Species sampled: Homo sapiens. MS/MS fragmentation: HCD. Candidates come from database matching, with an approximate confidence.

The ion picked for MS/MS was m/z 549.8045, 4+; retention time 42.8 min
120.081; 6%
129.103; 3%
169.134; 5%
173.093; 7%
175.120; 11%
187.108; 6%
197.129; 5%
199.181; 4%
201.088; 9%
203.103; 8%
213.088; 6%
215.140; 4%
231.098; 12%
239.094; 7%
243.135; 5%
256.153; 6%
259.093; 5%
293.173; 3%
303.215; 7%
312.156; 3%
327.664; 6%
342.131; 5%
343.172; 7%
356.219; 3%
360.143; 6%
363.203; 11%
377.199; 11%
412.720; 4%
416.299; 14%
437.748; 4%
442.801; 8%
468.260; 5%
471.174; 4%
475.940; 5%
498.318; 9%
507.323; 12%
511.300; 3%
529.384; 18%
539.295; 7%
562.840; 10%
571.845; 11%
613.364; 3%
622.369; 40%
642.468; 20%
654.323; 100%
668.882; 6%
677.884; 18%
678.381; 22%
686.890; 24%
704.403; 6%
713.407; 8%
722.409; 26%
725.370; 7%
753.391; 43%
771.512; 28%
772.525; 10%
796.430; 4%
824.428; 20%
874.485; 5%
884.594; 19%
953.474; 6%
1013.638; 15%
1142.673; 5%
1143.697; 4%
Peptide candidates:
#1 GERPVDVAETEELELLLKR: 99%
Modifications: none
Formula: C95H162N26O33
Precursor error: +4.2 ppm
Protein match: Ankyrin repeat domain-containing protein 12 (ANKRD12, Q6UB98)
Organism: Homo sapiens
Measured neutral mass: 2195.189 Da
Peak assignments:
175.120  y(1)
303.215  y(2)
416.299  y(3)
529.384  y(4)
642.468  y(5)
771.512  y(6)
884.594  y(7)
442.801  y(7)²⁺
1013.638  y(8)
507.323  y(8)²⁺
1142.673  y(9)
571.845  y(9)²⁺
622.369  y(10)²⁺
686.890  y(11)²⁺
722.409  y(12)²⁺
343.172  b(3)
539.295  b(5)
654.323  b(6)
327.664  b(6)²⁺
753.391  b(7)
377.199  b(7)²⁺
824.428  b(8)
412.720  b(8)²⁺
953.474  b(9)
498.318  y(8)-H2O²⁺
562.840  y(9)-H2O²⁺
613.364  y(10)-H2O²⁺
677.884  y(11)-H2O²⁺
678.381  y(11)-NH3²⁺
713.407  y(12)-H2O²⁺
511.300  a(5)
796.430  a(8)
169.134  internal-PV-CO
173.093  internal-AE-CO
197.129  internal-PV
201.088  internal-AE
203.103  internal-ET-CO
213.088  internal-ET-H2O
215.140  internal-EL-CO
231.098  internal-ET
243.135  internal-EL
259.093  internal-EE
312.156  internal-PVD
342.131  internal-ETE-H2O
356.219  internal-LEL
360.143  internal-ETE
468.260  internal-RPVD